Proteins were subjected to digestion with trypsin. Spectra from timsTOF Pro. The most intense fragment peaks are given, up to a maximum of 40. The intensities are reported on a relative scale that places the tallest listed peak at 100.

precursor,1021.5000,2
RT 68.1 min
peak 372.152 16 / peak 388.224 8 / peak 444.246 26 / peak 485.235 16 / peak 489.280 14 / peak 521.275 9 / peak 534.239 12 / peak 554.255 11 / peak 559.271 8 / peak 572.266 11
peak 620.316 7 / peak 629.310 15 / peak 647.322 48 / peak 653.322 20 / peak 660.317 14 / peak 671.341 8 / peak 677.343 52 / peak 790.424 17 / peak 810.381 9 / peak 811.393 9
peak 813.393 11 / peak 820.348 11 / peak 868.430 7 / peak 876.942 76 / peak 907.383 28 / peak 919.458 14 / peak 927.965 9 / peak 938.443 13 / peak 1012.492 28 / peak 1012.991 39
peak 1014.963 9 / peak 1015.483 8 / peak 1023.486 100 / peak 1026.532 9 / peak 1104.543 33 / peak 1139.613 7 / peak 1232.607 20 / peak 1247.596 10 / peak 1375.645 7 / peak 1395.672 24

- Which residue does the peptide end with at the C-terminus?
  Arginine (R).

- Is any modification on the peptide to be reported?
  None to report.

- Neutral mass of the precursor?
  2040.985 Da, obtained as 2 × (m/z − 1.00728).

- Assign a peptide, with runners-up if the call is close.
    MGTPFIYQGQEIGMTNVR - 0.99

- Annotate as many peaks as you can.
  y_3 = 388.22 | y_4 = 489.28 | y_5 = 620.32 | y_6 = 677.34 | y_7 = 790.42 | y_8 = 919.46 | y_10 = 1104.54 | y_11 = 1232.61 | y_12 = 1395.67 | y_15^2 = 876.94 | b_5 = 534.24 | b_6 = 647.32 | b_7 = 810.38 | b_8 = 938.44 | y_6-NH3 = 660.32 | y_15-NH3^2 = 868.43 | b_6-H2O = 629.31 | precursor-H2O^2 = 1012.49 | precursor-NH3^2 = 1012.99 | int PFIY = 521.28

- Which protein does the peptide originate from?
  Glycosyl hydrolase family 13 catalytic domain-containing protein (EDS130_LOCUS27581, A0A814ZGS5, Adineta ricciae), residues 384 to 401; the same sequence is also encoded elsewhere (other genes: 12).

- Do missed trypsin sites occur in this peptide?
  No, none.